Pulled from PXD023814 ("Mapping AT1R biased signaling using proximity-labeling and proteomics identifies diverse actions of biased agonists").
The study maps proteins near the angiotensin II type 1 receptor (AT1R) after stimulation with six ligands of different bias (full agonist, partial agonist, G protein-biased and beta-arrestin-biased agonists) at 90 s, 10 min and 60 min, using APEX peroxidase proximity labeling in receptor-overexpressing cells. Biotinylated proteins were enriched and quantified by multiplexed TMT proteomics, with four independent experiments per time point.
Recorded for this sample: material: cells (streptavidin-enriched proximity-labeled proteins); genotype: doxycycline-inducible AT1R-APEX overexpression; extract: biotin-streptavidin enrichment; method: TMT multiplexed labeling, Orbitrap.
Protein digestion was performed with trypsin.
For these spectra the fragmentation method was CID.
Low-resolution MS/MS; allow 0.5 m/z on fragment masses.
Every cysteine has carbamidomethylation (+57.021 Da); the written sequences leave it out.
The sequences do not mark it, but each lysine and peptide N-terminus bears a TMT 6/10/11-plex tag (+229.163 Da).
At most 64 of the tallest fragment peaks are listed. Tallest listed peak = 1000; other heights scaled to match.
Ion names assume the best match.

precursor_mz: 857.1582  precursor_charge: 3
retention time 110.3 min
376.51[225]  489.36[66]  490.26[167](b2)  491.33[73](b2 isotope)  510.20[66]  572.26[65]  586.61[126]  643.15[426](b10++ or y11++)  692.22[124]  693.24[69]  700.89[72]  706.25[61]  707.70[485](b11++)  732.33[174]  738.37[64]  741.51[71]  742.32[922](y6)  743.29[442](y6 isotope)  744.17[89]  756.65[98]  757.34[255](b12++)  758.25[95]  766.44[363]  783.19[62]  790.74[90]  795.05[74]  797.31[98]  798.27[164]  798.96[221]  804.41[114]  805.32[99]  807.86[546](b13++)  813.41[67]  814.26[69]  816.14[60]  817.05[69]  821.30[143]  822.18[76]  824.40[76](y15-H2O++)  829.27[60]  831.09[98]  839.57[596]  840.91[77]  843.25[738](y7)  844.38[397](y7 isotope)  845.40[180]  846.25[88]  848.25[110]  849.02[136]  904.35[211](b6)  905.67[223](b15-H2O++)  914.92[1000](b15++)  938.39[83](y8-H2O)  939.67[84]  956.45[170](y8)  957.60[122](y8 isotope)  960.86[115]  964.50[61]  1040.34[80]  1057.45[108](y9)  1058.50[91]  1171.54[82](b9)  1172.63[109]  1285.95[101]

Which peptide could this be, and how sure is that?
FIPSMVGPILEVTLTPEVELR
Match probability: 0.99

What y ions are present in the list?
y6, y7, y8 and y9.

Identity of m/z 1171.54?
m/z: 1171.54 | Ion: b9 | Description: the first 9 residues (FIPSMVGPI), charge 1+

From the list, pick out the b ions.
b2, b6, b9, b11, b12, b13 and b15.